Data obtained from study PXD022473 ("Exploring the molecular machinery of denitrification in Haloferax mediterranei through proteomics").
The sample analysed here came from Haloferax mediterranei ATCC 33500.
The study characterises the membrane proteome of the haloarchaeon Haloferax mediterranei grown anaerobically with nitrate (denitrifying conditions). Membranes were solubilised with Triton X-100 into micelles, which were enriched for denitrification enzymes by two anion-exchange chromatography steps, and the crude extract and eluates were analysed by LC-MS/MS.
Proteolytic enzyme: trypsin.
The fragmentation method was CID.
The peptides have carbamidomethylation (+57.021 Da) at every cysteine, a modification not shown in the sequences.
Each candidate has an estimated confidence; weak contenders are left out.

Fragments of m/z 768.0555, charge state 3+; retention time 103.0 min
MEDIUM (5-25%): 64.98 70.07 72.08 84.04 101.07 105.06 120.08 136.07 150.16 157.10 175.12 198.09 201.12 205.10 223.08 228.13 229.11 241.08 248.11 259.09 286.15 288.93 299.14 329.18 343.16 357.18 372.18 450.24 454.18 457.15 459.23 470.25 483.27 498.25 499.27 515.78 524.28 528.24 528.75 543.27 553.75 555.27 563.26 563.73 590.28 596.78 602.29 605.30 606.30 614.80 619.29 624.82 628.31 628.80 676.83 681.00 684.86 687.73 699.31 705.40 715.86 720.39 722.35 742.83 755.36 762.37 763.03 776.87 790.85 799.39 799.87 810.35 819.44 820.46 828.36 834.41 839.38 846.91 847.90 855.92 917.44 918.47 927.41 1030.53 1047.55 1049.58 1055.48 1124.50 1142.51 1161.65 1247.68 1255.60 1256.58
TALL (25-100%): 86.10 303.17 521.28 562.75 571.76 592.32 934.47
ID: EEFHGVEVQSLLDNIAAFQR, probability 0.99
Molecular formula: C102H156N28O33
Precursor error: +2.5 ppm
Bond coverage: 15 of 19
Taxon: Haloferax mediterranei
Neutral mass: 2301.145 Da
Residues whose order the peaks leave open: F3-V6
Ions assigned:
592.32	y5
86.10	L/I immonium
562.75	b10-18^2+
934.47	y8
521.28	y4
571.76	b10^2+
303.17	y2
855.92	b15^2+
705.40	y6
450.24	y3
619.29	b11-18^2+
101.07	Q immonium
201.12	internal SL
1047.55	y9
819.44	y7
175.12	y1
120.08	F immonium
72.08	V immonium
228.13	internal VQ
1142.51	b10
1030.53	y9-17
762.37	precursor-17^3+
828.36	b7
1124.50	b10-18
684.86	b12^2+
528.24	b9^2+
699.31	b6
927.41	b8
846.91	b15-18^2+
917.44	y8-17
357.18	internal EVQ
1055.48	b9
241.08	b2-18
286.15	y2-17
810.35	b7-18
524.28	y9^2+
84.04	E-18 immonium
628.31	b11^2+
459.23	y8-17^2+
790.85	b14-17^2+
1255.60	b11
799.39	b14^2+
259.09	b2
329.18	internal QSL
1247.68	y11